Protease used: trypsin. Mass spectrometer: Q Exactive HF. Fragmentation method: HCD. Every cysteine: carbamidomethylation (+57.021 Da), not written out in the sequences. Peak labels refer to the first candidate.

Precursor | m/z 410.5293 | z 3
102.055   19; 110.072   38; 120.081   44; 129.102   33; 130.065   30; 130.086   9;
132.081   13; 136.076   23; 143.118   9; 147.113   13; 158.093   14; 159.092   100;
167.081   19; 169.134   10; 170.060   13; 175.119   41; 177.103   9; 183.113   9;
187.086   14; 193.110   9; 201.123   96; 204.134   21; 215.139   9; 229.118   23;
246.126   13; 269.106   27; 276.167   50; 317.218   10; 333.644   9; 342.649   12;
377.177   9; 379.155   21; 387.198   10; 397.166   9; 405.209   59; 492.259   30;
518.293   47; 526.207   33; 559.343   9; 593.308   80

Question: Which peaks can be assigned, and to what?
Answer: 175.119 is y1, 276.167 is y2, 405.209 is y3, 518.293 is y4, 269.106 is b2, 397.166 is b3, 526.207 is b4, 158.093 is y1-NH3, 387.198 is y3-H2O, 379.155 is b3-H2O, 102.055 is E immonium, 110.072 is H immonium, 159.092 is W immonium

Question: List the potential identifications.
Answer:
#1 HMQEWLETR (very high)

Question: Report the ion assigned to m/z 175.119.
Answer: The peak at m/z 175.119 is the ion y1, which here means the last residue (R), charge 1+.